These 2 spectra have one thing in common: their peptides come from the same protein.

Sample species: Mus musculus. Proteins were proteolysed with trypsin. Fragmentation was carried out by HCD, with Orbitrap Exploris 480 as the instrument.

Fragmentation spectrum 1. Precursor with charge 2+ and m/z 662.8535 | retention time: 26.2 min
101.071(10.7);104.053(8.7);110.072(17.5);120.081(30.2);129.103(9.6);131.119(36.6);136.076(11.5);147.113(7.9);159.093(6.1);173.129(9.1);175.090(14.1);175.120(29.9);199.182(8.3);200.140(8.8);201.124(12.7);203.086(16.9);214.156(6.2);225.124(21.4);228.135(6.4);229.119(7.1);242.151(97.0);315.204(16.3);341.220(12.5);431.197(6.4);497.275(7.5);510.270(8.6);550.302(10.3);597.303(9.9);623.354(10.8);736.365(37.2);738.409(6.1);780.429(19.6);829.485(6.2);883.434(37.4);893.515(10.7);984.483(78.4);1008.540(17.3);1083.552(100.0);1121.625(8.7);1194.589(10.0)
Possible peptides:
1. IQVTFGELFDR, probability 99%
Fragment annotation: 101.071 imm Q, 120.081 imm F, 173.129 internal-VT-CO, 175.120 y1, 200.140 internal-QV-CO, 201.124 internal-VT, 214.156 a2, 225.124 b2-NH3, 228.135 internal-QV, 242.151 b2, 341.220 b3, 550.302 y4, 597.303 y10-H2O++, 736.365 y6, 883.434 y7, 984.483 y8, 1083.552 y9, 1194.589 y10-NH3

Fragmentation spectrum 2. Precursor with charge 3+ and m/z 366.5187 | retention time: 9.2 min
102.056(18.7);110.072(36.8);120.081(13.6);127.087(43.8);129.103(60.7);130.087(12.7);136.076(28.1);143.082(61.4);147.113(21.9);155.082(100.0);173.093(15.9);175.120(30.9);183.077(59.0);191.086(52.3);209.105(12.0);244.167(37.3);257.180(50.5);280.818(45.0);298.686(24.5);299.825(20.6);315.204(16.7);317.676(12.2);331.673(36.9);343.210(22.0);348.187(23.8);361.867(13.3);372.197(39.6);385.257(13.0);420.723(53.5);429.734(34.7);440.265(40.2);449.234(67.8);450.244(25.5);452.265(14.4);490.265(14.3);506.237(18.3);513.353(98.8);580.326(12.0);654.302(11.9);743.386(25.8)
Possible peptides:
1. EAGPYQHAPK, probability 99%
Fragment annotation: 102.056 a1, 110.072 imm H, 129.103 y1-H2O, 130.087 y1-NH3, 136.076 imm Y, 147.113 y1, 173.093 a2, 183.077 b2-H2O, 244.167 y2, 280.818 y7+++, 299.825 y8+++, 315.204 y3, 372.197 y6++, 420.723 y7++, 449.234 y8++, 452.265 y4, 580.326 y5, 743.386 y6

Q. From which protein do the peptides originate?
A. Actin-binding Rho-activating protein (Abra, Q8BUZ1).

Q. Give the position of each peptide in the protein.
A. EAGPYQHAPK (65-74), IQVTFGELFDR (323-333).

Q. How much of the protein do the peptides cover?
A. They cover 21 of 375 residues (6%).